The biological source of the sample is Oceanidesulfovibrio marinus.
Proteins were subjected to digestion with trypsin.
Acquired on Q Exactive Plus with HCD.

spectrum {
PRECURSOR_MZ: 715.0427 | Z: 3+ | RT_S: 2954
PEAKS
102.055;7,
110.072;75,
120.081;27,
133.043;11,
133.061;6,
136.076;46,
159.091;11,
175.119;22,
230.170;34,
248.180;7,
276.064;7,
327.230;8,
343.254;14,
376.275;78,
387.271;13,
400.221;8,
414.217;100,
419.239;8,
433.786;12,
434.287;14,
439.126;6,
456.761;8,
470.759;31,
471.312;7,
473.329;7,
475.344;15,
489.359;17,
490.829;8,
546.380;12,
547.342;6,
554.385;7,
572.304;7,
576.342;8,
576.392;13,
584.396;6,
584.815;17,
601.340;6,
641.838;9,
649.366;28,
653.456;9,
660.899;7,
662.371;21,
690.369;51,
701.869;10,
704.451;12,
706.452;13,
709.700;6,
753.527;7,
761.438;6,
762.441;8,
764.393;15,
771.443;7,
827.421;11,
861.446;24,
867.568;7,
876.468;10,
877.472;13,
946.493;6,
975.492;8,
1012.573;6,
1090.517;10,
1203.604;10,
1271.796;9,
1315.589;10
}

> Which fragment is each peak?
y1 +R = 175.12, y3 +VI = 387.27, y5 +FD = 649.37, y6 +N(deam) = 764.39, y7 +P = 861.45, y8 +N = 975.49, y9 +D = 1090.52, y10 +L = 1203.60, b4 = 690.37, b5 +H = 827.42, b5^2 = 414.22, b6^2 +L = 470.76, b8^2 +LD = 584.82, b9^2 +N = 641.84, a4 = 662.37, imm. E = 102.06, imm. H = 110.07, imm. F = 120.08, cleaved tag = 230.17

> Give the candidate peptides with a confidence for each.
* (tmt)-MTVEHLLDNPN(deam)FDVIR - 99%

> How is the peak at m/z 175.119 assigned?
m/z 175.119 is identified as y1, representing the last residue (R), charge 1+.

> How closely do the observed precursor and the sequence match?
Error in ppm: +3.7 (calculated m/z 715.0400).

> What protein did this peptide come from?
UDP-glucuronate decarboxylase (DQK91_06120, A0A6P1ZI53), residues 43 to 58.